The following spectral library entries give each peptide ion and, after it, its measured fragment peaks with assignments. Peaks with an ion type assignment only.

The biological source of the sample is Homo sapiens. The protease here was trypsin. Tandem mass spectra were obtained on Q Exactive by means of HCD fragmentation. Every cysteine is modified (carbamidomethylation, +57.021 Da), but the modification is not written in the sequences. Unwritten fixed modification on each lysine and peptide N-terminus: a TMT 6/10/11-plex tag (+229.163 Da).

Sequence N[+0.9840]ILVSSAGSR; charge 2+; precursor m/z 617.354
(112.087,94) <imm(R-NH3)>
(158.092,144) <y1-NH3>
(175.119,302) <y1>
(227.175,43) <internal IL>
(230.170,626) <cleaved tag>
(245.124,65) <y2-NH3>
(302.146,67) <y3-NH3>
(345.197,999) <b1>
(458.281,92) <b2>
(564.274,54) <y6>
(571.366,116) <b3>
(670.433,68) <b4>
(776.425,74) <y8>
(871.499,49) <y9-H2O>
(889.510,424) <y9>
Estimated probability: 0.99

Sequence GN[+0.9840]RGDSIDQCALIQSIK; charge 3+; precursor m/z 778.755
(101.071,112) <imm(Q)>
(133.043,76) <imm(C(cam))>
(230.170,579) <cleaved tag>
(242.149,67) <internal IQ>
(343.723,97) <y4-H2O++>
(365.687,289) <b5++>
(376.275,759) <y1>
(402.218,93) <b2>
(409.203,71) <b6++>
(489.359,262) <y2>
(523.259,999) <b8++>
(576.391,584) <y3>
(587.288,170) <b9++>
(667.303,452) <b10++>
(686.438,94) <y4-H2O>
(687.422,218) <y4-NH3>
(702.821,541) <b11++>
(704.449,447) <y4>
(730.366,96) <b5>
(759.363,238) <b12++>
(817.533,250) <y5>
(930.617,84) <y6>
(1045.509,135) <b8>
Estimated probability: 0.98